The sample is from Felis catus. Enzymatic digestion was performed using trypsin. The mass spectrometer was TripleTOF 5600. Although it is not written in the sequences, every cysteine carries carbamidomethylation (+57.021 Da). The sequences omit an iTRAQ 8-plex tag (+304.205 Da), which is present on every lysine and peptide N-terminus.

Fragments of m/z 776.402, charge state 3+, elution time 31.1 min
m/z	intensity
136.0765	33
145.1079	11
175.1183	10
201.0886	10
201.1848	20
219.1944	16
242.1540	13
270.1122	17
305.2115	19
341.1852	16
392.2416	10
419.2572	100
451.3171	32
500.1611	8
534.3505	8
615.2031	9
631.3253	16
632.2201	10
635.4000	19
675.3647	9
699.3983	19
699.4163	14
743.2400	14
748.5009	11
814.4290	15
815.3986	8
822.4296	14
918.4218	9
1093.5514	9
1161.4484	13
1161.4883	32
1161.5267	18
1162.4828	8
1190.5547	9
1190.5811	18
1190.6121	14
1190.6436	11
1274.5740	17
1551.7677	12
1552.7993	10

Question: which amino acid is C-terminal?
Lysine, i.e. K.

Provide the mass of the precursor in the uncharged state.
First m/z − 1.00728, then × 3: 2326.184 Da.

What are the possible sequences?
NPDGDDDQLIQITM[+15.9949]K
Certainty: 99%

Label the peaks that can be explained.
451.3171 y1, 699.3983 y3, 419.2572 b1, 631.3253 b3, 918.4218 b6, 1161.4883 b8, 1274.5740 b9, 534.3505 y2-CH4SO, 635.4000 y3-CH4SO, 500.1611 PDGDD internal, 305.2115 cleaved tag, 1162.4828 b8 M+1

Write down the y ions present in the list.
y1 and y3.